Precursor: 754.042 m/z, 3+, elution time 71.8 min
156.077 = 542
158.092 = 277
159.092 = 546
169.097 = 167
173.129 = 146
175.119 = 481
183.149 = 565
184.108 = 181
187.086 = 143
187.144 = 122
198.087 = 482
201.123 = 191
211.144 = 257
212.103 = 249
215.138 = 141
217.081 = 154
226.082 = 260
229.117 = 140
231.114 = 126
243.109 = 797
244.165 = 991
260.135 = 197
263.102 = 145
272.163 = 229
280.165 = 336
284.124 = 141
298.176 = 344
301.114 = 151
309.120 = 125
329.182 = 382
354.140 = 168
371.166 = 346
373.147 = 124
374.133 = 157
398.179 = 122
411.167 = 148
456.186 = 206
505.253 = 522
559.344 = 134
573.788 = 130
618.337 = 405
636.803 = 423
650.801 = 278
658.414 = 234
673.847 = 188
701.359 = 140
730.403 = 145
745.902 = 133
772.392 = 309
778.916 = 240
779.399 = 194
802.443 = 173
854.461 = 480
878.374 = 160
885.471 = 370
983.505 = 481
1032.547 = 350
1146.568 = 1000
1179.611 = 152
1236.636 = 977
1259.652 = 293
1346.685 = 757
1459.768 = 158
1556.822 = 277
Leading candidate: (cam)-ANQFDAPISIYEVHLGSWR - 0.65 or something unlisted - 0.35
Precursor neutral mass: 2259.104 Da
Marked peaks:
mz,ion
158.092,y1-NH3
159.092,imm W
169.097,int. AP
173.129,int. IS-CO
175.119,y1
183.149,int. PI-CO
201.123,int. IS
211.144,int. PI
226.082,b2-NH3
229.117,int. EV
243.109,b2
263.102,int. FD
280.165,int. PIS-H2O
284.124,int. DAP
298.176,int. PIS
354.140,b3-NH3
371.166,b3
505.253,y4
573.788,y9^2
618.337,y5
673.847,y11^2
778.916,y13^2
854.461,y7
983.505,y8
1146.568,y9
1259.652,y10
1346.685,y11
1459.768,y12
1556.822,y13

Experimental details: Sample: Escherichia coli. Digested with trypsin. Which instrument and fragmentation? Q Exactive and HCD.